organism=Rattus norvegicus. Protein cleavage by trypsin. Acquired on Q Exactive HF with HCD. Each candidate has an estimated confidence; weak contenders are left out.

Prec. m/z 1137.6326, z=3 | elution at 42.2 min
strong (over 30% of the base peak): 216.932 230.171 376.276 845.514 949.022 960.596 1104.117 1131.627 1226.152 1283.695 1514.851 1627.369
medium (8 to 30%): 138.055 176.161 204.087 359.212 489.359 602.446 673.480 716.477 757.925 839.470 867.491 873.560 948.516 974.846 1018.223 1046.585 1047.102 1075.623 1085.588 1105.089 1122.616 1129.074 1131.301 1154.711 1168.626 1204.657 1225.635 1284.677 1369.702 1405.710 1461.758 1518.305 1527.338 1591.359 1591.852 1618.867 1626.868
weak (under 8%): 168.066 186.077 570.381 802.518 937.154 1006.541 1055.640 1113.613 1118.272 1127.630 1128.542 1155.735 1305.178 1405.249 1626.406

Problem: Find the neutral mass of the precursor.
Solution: Subtract 1.00728 from the m/z and multiply the result by 3: 3409.876 Da.

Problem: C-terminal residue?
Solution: Lysine, K.

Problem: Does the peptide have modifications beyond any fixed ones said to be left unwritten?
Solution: Yes. Mods: a TMT 6/10/11-plex tag on the N-terminus, a TMT 6/10/11-plex tag on K2, a TMT 6/10/11-plex tag on K13 and a TMT 6/10/11-plex tag on K23.

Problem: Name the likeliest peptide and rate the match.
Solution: (tmt)-EK(tmt)EPIVGSTDYGK(tmt)DEDSAEALLK(tmt) [confident]

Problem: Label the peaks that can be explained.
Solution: {"cleaved tag": 230.171, "b1": 359.212, "y1": 376.276, "y2": 489.359, "y3": 602.446, "y4": 673.480, "b2": 716.477, "b10(2+)": 757.925, "y5": 802.518, "b11(2+)": 839.470, "b3": 845.514, "y12(2+)": 867.491, "y6": 873.560, "y13(2+)": 949.022, "y7": 960.596, "y14(2+)": 1006.541, "y22(3+)": 1018.223, "b13(2+)": 1046.585, "b5": 1055.640, "y8": 1075.623, "b14(2+)": 1104.117, "y17(2+)": 1129.074, "parent-18(3+)": 1131.627, "b6": 1154.711, "b15(2+)": 1168.626, "y9": 1204.657, "b16(2+)": 1226.152, "y20(2+)": 1283.695, "b18(2+)": 1305.178, "b19(2+)": 1369.702, "b20(2+)": 1405.249, "b21(2+)": 1461.758, "b10": 1514.851, "b22(2+)": 1518.305}